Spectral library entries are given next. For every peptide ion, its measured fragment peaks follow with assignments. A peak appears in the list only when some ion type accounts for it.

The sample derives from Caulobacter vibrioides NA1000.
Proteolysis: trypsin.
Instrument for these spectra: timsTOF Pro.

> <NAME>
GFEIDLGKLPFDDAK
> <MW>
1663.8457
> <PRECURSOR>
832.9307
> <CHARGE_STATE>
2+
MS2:
218.151 , 3 "y_2"
333.172 , 10 "y_3"
334.137 , 3 "b_3"
360.156 , 2 "int(PFD)"
448.208 , 2 "y_4"
562.258 , 12 "b_5"
657.862 , 2 "y_12-NH3²⁺"
666.370 , 2 "y_12²⁺"
666.857 , 2 "b_12²⁺"
675.333 , 6 "b_6"
692.329 , 23 "y_6"
788.386 , 2 "y_7-NH3"
973.535 , 13 "b_9"
990.528 , 6 "y_9"
1217.636 , 6 "b_11"
1664.855 , 100 "p"
Reliability: very strong

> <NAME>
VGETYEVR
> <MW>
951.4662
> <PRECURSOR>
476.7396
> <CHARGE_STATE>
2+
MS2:
265.118 , 4 "int(TY)"
274.188 , 16 "y_2"
274.644 , 8 "y_4-H2O²⁺"
286.136 , 4 "b_3"
293.110 , 5 "int(YE)"
385.215 , 5 "y_3-H2O"
403.228 , 8 "y_3"
566.289 , 28 "y_4"
667.338 , 92 "y_5"
760.347 , 11 "b_7-H2O"
796.381 , 38 "y_6"
835.392 , 14 "y_7-H2O"
836.367 , 7 "y_7-NH3"
853.406 , 100 "y_7"
Reliability: very strong